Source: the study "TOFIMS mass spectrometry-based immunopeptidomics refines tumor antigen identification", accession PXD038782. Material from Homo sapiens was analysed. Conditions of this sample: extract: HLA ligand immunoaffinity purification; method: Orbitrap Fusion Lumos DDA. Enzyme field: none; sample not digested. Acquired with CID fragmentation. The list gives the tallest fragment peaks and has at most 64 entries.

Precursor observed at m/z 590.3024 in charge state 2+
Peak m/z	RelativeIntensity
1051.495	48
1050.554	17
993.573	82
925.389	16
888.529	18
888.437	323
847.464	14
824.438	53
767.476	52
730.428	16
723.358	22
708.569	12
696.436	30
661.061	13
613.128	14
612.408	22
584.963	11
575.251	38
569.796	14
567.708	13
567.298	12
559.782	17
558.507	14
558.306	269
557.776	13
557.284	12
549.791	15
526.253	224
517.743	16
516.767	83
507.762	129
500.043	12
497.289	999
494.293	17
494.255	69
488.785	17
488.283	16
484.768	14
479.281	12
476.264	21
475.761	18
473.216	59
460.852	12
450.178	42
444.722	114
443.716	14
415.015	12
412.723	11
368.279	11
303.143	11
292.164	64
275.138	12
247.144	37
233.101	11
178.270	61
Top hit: KYPNVKM(+15.99)HF
Confidence: 0.99
Other candidates: none
Elemental formula: C55H82N14O13S | Precursor mass error: -0.3 ppm | Source protein: Kynurenine 3-monooxygenase (KMO, O15229) | Residues: 124-132 | Taxon: Homo sapiens | Precursor neutral mass: 1178.590 Da
Explained peaks: 275.138 -> b2-NH3, 292.164 -> b2, 303.143 -> y2, 412.723 -> y7-CH4SO²⁺, 444.722 -> y7²⁺, 450.178 -> y3, 494.255 -> y8-CH4SO²⁺, 507.762 -> b8²⁺, 517.743 -> y8-NH3²⁺, 526.253 -> y8²⁺, 558.306 -> precursor-CH4SO²⁺, 723.358 -> internal PNVKM(+15.99)H, 730.428 -> b6, 824.438 -> y7-CH4SO, 888.437 -> y7, 1051.495 -> y8